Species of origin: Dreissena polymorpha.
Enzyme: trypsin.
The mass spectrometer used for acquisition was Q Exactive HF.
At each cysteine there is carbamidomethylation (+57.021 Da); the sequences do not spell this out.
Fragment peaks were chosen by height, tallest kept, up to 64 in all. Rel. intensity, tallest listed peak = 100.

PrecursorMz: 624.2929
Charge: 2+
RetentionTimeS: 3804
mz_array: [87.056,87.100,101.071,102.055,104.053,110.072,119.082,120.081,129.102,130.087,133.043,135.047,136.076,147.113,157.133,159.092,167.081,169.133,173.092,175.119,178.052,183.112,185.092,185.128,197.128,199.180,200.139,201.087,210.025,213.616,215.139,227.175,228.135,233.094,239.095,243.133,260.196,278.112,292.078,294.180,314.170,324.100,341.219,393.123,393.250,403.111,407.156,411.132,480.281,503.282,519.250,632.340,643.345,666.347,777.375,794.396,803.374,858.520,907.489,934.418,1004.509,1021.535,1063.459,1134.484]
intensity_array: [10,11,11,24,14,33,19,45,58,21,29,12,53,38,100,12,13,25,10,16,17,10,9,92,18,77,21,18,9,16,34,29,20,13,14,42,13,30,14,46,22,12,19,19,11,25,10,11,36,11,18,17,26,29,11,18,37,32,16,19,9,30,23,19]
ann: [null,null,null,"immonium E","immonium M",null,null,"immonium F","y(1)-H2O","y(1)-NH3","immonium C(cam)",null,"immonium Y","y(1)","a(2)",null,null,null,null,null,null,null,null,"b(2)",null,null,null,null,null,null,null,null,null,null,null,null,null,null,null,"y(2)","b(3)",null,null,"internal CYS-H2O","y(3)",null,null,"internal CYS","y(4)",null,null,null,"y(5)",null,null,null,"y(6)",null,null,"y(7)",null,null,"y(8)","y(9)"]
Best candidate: LAEMCYSVFK - 0.99
Mods: only the fixed ones
Chemical formula: C56H86N12O16S2
Bond coverage: 9 of 9
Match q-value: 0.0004
Taxon: Dreissena polymorpha
Measured neutral mass: 1246.571 Da